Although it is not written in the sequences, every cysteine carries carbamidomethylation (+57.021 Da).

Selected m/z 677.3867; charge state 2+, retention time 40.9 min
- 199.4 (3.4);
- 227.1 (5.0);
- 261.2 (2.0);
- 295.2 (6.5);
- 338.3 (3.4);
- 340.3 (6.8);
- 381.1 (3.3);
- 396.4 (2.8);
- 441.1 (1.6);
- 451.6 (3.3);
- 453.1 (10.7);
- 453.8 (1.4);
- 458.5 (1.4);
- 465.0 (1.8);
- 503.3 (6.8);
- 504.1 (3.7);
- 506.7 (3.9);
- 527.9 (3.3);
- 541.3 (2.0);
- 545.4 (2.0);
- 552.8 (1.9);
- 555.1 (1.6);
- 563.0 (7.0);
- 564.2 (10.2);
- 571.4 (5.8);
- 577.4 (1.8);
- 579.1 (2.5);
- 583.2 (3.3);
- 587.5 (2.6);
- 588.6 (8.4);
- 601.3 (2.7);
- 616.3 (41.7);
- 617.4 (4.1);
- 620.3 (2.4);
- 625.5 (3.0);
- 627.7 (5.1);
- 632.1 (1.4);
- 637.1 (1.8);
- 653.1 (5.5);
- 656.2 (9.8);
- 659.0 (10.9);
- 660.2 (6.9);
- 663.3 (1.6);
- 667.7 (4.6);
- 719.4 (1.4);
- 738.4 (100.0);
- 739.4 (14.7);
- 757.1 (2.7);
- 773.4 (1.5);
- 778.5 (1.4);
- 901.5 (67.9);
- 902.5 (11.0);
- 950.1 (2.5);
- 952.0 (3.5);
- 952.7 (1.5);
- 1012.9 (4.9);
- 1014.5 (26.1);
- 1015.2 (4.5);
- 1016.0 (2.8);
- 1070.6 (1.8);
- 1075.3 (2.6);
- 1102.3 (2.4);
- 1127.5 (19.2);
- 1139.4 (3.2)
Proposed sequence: LLILYPMTFSR, probability 90%
Calculated monoisotopic mass: 1352.7526 Da; Error: +4.6 ppm; From protein: Amidinotransferase (Tb04.2L9.440, Q581V1); Location: 105-115; Protein's organism: Trypanosoma brucei; Precursor neutral mass: 1352.759 Da
Labelled peaks:
- 199.4 (3.4) (?);
- 227.1 (5.0) (b2);
- 261.2 (2.0) (?);
- 295.2 (6.5) (?);
- 338.3 (3.4) (?);
- 340.3 (6.8) (b3);
- 381.1 (3.3) (?);
- 396.4 (2.8) (?);
- 441.1 (1.6) (?);
- 451.6 (3.3) (?);
- 453.1 (10.7) (b4);
- 453.8 (1.4) (?);
- 458.5 (1.4) (?);
- 465.0 (1.8) (?);
- 503.3 (6.8) (?);
- 504.1 (3.7) (?);
- 506.7 (3.9) (?);
- 527.9 (3.3) (?);
- 541.3 (2.0) (?);
- 545.4 (2.0) (?);
- 552.8 (1.9) (?);
- 555.1 (1.6) (?);
- 563.0 (7.0) (?);
- 564.2 (10.2) (y9^2);
- 571.4 (5.8) (?);
- 577.4 (1.8) (?);
- 579.1 (2.5) (?);
- 583.2 (3.3) (?);
- 587.5 (2.6) (?);
- 588.6 (8.4) (?);
- 601.3 (2.7) (?);
- 616.3 (41.7) (b5);
- 617.4 (4.1) (b5+i);
- 620.3 (2.4) (?);
- 625.5 (3.0) (?);
- 627.7 (5.1) (?);
- 632.1 (1.4) (?);
- 637.1 (1.8) (?);
- 653.1 (5.5) (?);
- 656.2 (9.8) (?);
- 659.0 (10.9) (?);
- 660.2 (6.9) (?);
- 663.3 (1.6) (?);
- 667.7 (4.6) (?);
- 719.4 (1.4) (?);
- 738.4 (100.0) (y6);
- 739.4 (14.7) (y6+i);
- 757.1 (2.7) (?);
- 773.4 (1.5) (?);
- 778.5 (1.4) (?);
- 901.5 (67.9) (y7);
- 902.5 (11.0) (y7+i);
- 950.1 (2.5) (?);
- 952.0 (3.5) (?);
- 952.7 (1.5) (?);
- 1012.9 (4.9) (?);
- 1014.5 (26.1) (y8);
- 1015.2 (4.5) (?);
- 1016.0 (2.8) (?);
- 1070.6 (1.8) (?);
- 1075.3 (2.6) (?);
- 1102.3 (2.4) (?);
- 1127.5 (19.2) (y9);
- 1139.4 (3.2) (?)

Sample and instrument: Origin (species): Trypanosoma brucei. Conditions of this sample: material: cell lysate; treatment: affinity pull-down with TbUMSBP2 bait; extract: high-salt eluate, SDS-PAGE gel band, tryptic digest. The proteins were cleaved with trypsin. Instrument: LTQ Orbitrap (fragmentation by CID). Fragments were measured at unit resolution, so match them within 0.5 m/z.